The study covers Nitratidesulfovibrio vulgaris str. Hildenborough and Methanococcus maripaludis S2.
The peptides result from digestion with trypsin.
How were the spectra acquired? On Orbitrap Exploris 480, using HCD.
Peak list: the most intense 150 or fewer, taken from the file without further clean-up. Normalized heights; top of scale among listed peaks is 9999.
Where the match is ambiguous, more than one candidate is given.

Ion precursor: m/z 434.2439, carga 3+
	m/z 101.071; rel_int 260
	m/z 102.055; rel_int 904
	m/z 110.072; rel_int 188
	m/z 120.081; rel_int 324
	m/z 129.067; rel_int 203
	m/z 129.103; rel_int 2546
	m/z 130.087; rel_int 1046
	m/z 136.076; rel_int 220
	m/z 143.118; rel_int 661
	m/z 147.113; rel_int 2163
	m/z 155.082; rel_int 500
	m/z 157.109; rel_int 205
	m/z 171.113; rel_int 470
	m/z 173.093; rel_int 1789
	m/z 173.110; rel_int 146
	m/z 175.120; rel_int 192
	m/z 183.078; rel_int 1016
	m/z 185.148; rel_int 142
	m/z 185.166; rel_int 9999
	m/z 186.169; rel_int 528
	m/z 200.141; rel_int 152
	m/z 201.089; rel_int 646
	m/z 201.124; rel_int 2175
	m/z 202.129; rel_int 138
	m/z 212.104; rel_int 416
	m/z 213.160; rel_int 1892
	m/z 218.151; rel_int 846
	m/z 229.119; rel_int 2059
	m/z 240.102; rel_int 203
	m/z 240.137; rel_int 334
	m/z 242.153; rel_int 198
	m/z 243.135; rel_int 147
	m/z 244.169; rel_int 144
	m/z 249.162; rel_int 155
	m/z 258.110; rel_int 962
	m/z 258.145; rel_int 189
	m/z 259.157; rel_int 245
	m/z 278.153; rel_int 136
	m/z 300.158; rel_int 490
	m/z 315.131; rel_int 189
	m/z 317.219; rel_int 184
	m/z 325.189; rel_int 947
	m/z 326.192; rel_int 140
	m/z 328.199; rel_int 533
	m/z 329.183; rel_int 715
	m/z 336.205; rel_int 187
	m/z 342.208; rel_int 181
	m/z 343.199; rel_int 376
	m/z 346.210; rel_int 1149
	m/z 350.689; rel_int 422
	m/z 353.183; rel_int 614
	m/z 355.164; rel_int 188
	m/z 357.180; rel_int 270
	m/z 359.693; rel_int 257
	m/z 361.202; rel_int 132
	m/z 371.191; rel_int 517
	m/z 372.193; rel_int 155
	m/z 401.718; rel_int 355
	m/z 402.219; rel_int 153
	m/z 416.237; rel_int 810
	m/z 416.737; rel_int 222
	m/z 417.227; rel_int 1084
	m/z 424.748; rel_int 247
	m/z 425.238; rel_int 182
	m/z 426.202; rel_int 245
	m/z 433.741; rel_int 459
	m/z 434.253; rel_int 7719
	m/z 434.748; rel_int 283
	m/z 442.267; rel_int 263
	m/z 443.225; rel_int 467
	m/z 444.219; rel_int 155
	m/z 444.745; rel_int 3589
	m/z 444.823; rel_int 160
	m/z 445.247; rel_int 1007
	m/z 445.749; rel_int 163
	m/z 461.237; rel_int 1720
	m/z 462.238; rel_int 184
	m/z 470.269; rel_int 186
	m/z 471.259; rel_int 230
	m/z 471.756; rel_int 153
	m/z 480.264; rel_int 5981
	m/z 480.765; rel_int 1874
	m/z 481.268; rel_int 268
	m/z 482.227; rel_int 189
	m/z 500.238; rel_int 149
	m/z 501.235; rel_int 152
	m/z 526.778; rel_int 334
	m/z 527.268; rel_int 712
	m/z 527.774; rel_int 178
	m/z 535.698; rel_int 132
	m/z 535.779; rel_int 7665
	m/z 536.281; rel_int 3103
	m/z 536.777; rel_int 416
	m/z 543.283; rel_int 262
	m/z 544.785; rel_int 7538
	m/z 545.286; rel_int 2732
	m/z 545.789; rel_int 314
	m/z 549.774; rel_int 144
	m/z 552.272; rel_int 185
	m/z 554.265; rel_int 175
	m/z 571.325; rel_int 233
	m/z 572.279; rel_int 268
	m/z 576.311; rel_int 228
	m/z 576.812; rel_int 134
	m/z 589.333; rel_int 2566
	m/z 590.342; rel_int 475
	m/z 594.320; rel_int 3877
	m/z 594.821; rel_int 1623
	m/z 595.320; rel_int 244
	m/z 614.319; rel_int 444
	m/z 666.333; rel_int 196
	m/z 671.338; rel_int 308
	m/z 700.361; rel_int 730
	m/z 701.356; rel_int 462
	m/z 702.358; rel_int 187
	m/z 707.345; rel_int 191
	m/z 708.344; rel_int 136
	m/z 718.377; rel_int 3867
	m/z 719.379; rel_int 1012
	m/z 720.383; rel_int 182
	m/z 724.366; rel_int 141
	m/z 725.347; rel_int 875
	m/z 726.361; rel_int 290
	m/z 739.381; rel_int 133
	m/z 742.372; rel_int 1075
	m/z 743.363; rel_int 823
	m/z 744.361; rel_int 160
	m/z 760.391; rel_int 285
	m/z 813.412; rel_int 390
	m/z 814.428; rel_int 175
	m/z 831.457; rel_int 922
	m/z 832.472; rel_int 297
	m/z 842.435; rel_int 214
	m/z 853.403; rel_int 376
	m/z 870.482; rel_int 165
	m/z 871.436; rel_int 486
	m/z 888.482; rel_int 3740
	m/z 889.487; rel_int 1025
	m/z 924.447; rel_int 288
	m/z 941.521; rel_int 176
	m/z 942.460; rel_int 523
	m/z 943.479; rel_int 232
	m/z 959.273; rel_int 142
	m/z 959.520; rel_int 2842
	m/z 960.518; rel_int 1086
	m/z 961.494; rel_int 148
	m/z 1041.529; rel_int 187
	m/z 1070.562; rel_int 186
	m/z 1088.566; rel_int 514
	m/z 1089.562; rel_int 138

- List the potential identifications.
  LVEAGLEKDQAK
Certainty: 99%

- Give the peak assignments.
  a2 185.166
y10-H2O(2+) 535.779
y10(2+) 544.785
y9(2+) 480.264
y11(2+) 594.320
y6 718.377
y8 888.482
y8(2+) 444.745
y10-H2O(2+)+i 536.281
y9 959.520
y10(2+)+i 545.286
y5 589.333
y1-H2O 129.103
y2-NH3 201.124
y1 147.113
internal VE 229.119
b2 213.160
y9(2+)+i 480.765
internal EA-CO 173.093
y4 461.237
y11(2+)+i 594.821
y3 346.210
y9+i 960.518
y1-NH3 130.087
y8+i 889.487
internal EA-H2O 183.078
y6+i 719.379
y8(2+)+i 445.247
internal EAG 258.110
y7 831.457
immonium E 102.055
y2 218.151
y7(2+) 416.237
y6-H2O 700.361
y3-NH3 329.183
internal GL-CO 143.118
internal EA 201.089
y3-H2O 328.199
a2+i 186.169
internal EAGL 371.191
y10 1088.566
internal VEA 300.158
y5+i 590.342
internal GL 171.113
y4-H2O 443.225
y6-H2O(2+) 350.689
internal EK-H2O 240.137
y10(2+)+2i 545.789
internal VEAG 357.180
y9(2+)+2i 481.268
immonium Q 101.071
y6(2+) 359.693
y11(2+)+2i 595.320
y5-H2O 571.325
y9-H2O(2+) 471.259
y7(2+)+i 416.737
internal AG 129.067
internal AGL 242.153
internal EK 258.145
internal DQA 315.131
y10-H2O 1070.562
y4+i 462.238
y6+2i 720.383
y7-NH3 814.428
y8(2+)+2i 445.749
internal EAGL+i 372.193
y9-H2O(2+)+i 471.756
y2-H2O 200.141
internal EKDQ 501.235
internal LE 243.135
y2-NH3+i 202.129
y10+i 1089.562

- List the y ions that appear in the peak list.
  y1, y2, y3, y4, y5, y6, y7, y8, y9, y10 and y11.

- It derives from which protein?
  Elongation factor 2 (fusA, Q6LXI2, Methanococcus maripaludis), residues 528 to 539.

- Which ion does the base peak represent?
  The ion at m/z 185.166 is a2, corresponding to the first 2 residues (LV), charge 1+, minus CO.

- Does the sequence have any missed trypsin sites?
  The sequence shows 1: after K8.